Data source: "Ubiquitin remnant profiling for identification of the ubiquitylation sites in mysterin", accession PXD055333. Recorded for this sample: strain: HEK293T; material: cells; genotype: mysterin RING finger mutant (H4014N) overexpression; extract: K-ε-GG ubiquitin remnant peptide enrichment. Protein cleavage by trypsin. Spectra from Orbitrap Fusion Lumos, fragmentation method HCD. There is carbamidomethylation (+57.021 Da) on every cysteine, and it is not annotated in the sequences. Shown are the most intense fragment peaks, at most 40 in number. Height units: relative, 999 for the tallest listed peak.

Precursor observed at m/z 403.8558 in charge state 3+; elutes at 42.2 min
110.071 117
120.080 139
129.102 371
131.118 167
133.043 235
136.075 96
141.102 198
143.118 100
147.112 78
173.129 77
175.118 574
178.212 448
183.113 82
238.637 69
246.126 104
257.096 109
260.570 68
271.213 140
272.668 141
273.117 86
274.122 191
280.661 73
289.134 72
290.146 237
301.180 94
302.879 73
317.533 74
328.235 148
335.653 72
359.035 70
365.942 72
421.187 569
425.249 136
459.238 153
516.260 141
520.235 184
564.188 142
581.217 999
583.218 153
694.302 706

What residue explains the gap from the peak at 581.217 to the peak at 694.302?
The interval measures 113.085 and matches leucine or isoleucine (L/I), residue mass 113.084.

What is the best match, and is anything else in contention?
LCK[+114.0429]ICMDR
How sure: 99%
Runners-up: n/a

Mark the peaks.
{"immonium C(cam)": 133.04, "y1": 175.12, "a2": 246.13, "y2-17": 273.12, "b2": 274.12, "y2": 290.15, "y3": 421.19, "b3": 516.26, "y4-17": 564.19, "y4": 581.22, "y5": 694.30}